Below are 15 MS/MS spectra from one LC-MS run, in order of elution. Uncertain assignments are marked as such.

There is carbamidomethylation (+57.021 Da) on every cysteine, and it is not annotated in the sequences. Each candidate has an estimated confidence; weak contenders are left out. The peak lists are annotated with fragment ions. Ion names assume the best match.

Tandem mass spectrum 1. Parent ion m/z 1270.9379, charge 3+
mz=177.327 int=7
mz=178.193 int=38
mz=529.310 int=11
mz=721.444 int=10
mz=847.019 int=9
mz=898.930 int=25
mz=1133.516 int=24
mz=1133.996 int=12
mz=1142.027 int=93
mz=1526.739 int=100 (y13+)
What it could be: {"GGLWCFGGNGLPYAESFGEVPSATVEM(ox)FCLEAIVK with an M+2 precursor": 0.30, "GGLWCFGGN(deam)GLPYAESFGEVPSATVEM(ox)FCLEAIVK with an M+1 precursor": 0.10}
Either deamidation, or the instrument picked a heavier isotope.

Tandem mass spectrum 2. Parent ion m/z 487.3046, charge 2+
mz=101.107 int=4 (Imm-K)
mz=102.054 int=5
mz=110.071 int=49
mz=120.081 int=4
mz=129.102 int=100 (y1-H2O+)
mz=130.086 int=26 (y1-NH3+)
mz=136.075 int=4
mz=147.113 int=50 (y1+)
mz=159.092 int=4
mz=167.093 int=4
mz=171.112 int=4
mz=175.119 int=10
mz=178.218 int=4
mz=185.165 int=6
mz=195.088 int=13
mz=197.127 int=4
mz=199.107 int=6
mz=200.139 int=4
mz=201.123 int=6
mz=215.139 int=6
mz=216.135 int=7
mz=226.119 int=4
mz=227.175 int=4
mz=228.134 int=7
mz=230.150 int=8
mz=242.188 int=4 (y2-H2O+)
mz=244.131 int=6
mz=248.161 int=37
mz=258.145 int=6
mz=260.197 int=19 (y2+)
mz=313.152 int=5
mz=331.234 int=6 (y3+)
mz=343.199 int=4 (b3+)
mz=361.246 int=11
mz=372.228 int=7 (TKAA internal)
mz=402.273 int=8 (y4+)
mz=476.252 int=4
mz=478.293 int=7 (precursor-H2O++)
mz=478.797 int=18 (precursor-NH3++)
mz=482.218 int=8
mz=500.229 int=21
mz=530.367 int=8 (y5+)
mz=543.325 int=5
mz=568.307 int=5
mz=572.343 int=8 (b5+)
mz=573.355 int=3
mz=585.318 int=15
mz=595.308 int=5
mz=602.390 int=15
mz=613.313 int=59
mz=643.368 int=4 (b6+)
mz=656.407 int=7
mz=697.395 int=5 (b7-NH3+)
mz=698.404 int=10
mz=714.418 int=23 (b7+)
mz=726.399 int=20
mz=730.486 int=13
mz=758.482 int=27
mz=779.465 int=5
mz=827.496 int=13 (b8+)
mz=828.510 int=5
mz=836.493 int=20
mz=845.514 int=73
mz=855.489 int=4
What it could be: {"TQITKAAIK": 0.95}
PTMs: none
Formula: C43H80N12O13
Matched intensity: 37%
Species: Homo sapiens
Termini: one end was not made by the enzyme

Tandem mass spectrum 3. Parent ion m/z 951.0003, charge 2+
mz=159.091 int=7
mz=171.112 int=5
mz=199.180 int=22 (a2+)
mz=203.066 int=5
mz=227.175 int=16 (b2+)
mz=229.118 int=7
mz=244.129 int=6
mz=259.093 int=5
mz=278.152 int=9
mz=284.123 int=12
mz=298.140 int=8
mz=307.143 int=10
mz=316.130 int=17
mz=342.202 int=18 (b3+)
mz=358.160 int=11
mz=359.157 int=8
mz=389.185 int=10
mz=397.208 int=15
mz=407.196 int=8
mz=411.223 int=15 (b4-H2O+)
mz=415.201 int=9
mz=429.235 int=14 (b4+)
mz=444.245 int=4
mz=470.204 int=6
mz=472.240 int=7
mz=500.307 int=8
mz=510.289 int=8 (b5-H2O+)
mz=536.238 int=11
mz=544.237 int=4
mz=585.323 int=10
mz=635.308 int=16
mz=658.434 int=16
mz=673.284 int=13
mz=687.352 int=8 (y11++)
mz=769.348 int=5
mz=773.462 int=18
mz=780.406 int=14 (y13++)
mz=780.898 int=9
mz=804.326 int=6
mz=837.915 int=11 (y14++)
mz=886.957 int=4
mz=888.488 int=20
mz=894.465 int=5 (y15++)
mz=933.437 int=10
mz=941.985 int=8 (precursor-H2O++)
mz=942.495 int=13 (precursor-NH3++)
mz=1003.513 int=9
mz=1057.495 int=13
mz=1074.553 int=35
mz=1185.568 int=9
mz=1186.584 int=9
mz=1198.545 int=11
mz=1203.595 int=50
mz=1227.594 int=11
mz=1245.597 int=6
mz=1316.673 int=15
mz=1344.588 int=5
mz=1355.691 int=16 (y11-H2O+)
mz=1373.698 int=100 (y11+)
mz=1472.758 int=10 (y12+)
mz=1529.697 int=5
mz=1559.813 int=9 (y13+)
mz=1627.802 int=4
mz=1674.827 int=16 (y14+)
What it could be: {"LLDSVEQDFH(ox)LEIAKK": 0.30}

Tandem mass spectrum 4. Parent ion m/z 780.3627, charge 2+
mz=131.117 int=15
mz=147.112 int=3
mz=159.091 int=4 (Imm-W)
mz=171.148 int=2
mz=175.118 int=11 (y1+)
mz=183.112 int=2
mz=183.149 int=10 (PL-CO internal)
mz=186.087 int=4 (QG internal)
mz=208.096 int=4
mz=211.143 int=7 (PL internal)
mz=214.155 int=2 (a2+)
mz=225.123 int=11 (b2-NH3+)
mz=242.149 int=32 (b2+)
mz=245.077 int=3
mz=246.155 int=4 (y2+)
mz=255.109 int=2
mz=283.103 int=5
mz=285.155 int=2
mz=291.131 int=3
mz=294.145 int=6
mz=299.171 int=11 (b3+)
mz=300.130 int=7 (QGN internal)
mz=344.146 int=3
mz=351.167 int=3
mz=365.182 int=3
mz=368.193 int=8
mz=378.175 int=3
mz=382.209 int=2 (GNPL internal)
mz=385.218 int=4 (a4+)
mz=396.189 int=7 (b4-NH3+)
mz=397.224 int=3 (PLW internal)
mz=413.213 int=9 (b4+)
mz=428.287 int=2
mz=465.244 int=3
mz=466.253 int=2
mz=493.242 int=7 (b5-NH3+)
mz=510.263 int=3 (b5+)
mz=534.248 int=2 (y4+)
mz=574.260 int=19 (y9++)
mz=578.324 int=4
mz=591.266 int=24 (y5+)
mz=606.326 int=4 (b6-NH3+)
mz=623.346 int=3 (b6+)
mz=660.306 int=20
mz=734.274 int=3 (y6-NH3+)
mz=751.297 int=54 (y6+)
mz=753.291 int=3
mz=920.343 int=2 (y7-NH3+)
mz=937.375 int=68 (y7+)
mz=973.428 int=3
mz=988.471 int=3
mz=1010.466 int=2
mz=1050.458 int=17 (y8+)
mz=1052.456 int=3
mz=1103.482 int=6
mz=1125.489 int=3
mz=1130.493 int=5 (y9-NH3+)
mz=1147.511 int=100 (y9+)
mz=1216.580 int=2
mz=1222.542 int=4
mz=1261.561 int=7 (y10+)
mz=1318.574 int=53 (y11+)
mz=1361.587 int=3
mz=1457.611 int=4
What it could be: {"LQGNPLWCGCQAR": 0.99}
PTMs: only the fixed ones
Formula: C65H102N22O19S2
Matched intensity: 79%
Species: Homo sapiens

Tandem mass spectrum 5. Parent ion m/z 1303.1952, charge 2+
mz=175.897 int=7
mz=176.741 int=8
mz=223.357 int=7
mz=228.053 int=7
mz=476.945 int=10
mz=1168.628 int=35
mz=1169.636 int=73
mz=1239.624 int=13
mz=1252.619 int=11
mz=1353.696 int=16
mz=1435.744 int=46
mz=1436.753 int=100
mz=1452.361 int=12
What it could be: no confident match

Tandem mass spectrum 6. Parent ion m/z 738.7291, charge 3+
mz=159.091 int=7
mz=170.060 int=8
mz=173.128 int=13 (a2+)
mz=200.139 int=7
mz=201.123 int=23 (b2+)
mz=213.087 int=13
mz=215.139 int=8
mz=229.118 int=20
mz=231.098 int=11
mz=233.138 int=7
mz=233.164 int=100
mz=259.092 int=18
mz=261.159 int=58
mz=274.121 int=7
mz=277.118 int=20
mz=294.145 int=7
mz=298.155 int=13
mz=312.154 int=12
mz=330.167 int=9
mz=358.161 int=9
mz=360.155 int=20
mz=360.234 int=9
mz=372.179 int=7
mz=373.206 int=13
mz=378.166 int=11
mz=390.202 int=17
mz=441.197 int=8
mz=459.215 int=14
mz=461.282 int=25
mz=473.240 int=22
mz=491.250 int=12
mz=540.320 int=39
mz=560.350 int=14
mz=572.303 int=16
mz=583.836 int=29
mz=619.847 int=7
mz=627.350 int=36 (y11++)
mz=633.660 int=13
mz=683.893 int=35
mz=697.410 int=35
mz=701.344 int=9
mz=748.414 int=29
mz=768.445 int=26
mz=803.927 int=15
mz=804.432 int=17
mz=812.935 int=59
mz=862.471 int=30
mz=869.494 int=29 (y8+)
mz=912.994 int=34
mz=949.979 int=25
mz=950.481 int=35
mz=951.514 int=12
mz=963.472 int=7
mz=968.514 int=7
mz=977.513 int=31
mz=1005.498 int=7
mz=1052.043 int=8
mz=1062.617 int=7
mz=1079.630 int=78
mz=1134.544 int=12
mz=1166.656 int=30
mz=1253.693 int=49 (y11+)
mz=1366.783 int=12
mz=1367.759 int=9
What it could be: {"SLMSQAVKDN(deam)RILVAADQPR with an M+1 precursor": 0.25}

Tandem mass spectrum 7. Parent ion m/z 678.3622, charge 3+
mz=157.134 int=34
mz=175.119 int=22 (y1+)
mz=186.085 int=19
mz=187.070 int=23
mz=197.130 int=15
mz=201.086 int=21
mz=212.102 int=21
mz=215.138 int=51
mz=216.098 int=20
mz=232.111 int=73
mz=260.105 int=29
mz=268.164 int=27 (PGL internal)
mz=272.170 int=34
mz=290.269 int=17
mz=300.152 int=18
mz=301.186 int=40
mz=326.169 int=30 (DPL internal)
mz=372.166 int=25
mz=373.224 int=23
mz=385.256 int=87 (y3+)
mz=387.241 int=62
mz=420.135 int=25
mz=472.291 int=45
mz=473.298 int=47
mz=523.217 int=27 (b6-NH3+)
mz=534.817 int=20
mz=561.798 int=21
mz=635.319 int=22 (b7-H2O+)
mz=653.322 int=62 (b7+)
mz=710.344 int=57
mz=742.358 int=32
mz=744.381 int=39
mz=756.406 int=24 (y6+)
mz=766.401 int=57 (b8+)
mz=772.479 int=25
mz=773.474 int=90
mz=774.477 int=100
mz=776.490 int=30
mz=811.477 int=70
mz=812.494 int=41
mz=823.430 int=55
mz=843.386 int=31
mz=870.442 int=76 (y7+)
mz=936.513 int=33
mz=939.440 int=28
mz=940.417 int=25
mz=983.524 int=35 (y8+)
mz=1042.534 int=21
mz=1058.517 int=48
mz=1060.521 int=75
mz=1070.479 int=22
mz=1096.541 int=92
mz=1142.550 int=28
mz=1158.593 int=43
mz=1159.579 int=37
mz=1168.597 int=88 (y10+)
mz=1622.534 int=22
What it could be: {"QAGEPGLLVGQINQQDPLR": 0.90}
PTMs: none
Formula: C87H145N27O29
Matched intensity: 24%
Species: Homo sapiens
Termini: one end was not made by the enzyme

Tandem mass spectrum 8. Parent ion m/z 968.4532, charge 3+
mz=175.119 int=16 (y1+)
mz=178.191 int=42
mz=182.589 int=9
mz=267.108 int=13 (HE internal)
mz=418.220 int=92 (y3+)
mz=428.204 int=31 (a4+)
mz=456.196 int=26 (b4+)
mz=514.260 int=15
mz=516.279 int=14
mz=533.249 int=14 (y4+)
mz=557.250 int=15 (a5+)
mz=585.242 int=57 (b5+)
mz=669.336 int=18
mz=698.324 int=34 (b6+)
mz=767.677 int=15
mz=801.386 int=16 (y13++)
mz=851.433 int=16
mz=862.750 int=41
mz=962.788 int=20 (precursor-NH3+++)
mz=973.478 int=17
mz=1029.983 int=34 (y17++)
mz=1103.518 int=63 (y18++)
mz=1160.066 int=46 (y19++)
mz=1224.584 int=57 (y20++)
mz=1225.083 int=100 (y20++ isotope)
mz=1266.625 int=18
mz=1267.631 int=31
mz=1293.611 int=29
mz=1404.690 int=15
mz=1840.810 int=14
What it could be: {"GNFHEIFNLTENERPLAVCEN(deam)GWR": 0.90}
PTMs: deamidation on N21
Formula: C127H187N37O40S
Matched intensity: 68%
Species: Homo sapiens

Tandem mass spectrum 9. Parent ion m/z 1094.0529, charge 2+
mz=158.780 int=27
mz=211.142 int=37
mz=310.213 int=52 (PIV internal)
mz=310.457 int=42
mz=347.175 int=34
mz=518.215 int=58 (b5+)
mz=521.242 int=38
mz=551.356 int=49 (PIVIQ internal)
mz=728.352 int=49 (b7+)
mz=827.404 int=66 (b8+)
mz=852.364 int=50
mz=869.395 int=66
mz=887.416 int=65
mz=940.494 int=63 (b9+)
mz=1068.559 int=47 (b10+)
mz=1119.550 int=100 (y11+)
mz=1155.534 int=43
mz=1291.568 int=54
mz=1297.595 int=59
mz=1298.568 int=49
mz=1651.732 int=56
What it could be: {"EATDTPIVIQPASATETTQLT": 0.90}
PTMs: none
Formula: C93H155N23O37
Matched intensity: 44%
Species: Homo sapiens
Termini: one end was not made by the enzyme

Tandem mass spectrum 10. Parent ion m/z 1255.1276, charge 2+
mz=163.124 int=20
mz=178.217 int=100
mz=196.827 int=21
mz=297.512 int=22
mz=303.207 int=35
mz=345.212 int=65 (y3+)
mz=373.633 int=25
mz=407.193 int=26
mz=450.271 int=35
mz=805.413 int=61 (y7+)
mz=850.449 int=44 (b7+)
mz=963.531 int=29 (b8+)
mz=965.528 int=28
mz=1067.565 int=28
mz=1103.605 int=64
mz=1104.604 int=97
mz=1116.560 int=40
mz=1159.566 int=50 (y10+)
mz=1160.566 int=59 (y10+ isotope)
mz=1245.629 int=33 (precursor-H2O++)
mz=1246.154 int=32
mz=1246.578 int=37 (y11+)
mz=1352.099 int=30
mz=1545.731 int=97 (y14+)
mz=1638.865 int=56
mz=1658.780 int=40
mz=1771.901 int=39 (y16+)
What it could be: {"KYMNSLLIGELSPEQPSFEPTK with an M+1 precursor": 0.85}
PTMs: none
Formula: C113H178N26O36S
Matched intensity: 42%
Species: Homo sapiens

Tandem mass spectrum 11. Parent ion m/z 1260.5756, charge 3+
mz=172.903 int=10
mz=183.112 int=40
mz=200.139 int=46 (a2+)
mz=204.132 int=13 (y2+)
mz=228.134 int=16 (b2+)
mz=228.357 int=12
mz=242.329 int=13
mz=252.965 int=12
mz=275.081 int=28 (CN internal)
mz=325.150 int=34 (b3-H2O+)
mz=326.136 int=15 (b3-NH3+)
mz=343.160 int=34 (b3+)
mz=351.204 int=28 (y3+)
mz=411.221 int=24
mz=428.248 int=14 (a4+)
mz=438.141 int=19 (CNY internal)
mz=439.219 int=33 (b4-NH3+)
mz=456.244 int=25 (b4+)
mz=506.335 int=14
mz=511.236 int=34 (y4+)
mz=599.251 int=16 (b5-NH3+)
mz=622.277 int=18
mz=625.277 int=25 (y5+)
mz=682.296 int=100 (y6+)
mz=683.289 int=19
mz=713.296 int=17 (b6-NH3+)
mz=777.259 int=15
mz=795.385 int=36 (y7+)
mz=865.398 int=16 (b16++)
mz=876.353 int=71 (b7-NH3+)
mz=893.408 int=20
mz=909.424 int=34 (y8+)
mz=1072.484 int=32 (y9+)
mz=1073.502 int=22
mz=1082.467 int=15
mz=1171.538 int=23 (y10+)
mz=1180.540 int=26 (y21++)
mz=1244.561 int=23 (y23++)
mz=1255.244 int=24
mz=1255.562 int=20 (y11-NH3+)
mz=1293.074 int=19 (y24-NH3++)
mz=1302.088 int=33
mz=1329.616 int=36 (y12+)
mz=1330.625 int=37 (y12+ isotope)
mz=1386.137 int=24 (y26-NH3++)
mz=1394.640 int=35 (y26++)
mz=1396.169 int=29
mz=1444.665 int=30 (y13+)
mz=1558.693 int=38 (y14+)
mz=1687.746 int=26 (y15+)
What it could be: {"QVDLCNYVSVNGATAHP(ox)HIENDGTVYNIGNCFGK": 0.35, "QVDLCNYVSVNGATAHPH(ox)IENDGTVYNIGNCFGK": 0.25, "QVDLCNYVSVNGATAH(ox)PHIENDGTVYNIGNCFGK": 0.10}
Too few site-determining ions to place the modification firmly.

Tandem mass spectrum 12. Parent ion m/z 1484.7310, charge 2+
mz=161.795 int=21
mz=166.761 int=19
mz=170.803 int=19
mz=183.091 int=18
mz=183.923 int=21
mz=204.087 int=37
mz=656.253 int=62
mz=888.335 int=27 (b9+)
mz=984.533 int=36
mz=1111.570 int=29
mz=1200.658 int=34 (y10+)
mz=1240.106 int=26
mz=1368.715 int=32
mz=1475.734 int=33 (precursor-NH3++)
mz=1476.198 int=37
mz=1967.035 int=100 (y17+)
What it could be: {"TMPAEGADDIPGPVTWEPRPENSIFLK with an M+1 precursor": 0.60}

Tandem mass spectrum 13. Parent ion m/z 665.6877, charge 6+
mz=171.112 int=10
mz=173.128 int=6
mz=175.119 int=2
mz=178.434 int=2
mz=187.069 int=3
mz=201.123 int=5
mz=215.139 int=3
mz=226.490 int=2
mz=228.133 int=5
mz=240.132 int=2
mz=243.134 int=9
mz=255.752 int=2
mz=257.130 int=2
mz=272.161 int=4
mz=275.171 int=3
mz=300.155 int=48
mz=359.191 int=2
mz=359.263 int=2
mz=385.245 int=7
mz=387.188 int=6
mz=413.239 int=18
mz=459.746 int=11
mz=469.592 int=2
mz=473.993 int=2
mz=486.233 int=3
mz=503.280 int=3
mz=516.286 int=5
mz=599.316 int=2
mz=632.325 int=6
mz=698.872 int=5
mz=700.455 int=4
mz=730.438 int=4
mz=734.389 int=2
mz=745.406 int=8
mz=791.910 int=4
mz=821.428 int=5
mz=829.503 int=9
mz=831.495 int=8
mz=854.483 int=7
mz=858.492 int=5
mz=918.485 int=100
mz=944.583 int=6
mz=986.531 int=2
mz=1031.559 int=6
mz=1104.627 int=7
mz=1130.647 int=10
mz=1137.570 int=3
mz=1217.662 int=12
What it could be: unidentified

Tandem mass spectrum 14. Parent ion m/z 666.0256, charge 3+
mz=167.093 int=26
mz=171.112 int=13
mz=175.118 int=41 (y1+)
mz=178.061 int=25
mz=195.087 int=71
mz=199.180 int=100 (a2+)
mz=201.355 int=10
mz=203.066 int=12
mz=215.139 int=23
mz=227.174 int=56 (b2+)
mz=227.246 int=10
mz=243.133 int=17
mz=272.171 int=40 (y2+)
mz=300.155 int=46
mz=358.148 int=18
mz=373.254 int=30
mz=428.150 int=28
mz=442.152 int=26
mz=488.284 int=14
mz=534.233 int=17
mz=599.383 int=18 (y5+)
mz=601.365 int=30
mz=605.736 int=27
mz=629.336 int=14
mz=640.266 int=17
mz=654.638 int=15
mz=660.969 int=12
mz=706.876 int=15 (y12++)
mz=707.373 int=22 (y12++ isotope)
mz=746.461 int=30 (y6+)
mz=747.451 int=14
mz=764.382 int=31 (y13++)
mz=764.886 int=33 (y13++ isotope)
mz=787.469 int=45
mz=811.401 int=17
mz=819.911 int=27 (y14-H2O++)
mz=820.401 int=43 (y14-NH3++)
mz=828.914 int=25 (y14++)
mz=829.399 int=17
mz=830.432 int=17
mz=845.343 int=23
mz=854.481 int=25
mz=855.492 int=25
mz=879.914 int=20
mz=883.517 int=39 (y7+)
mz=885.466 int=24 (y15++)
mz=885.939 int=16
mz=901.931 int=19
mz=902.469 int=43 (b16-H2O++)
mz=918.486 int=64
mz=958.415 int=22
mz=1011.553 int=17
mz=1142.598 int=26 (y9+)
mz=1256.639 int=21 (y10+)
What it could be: {"LLIEN(deam)GVNMQHFLTIPR": 0.95}
PTMs: deamidation on N5
Formula: C90H146N24O25S
Matched intensity: 43%
Species: Homo sapiens

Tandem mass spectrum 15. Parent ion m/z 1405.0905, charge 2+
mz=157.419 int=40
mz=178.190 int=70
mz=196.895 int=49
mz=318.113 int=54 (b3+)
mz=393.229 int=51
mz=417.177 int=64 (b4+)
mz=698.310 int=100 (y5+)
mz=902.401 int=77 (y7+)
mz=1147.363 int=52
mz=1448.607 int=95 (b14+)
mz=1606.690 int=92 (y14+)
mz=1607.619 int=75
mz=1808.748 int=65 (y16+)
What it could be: {"ADMVNEDLLSDGTSENESGFW(ox)DSFK": 0.35}

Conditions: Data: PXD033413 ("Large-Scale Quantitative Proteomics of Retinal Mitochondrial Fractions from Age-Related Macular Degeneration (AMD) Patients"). Sample: Homo sapiens. Sample details: material: retinal pigment epithelium, organelle-enriched fraction; clinical group: early AMD (Minnesota Grading System stage 2). Protein digestion was performed with trypsin. The data come from Orbitrap Fusion Lumos.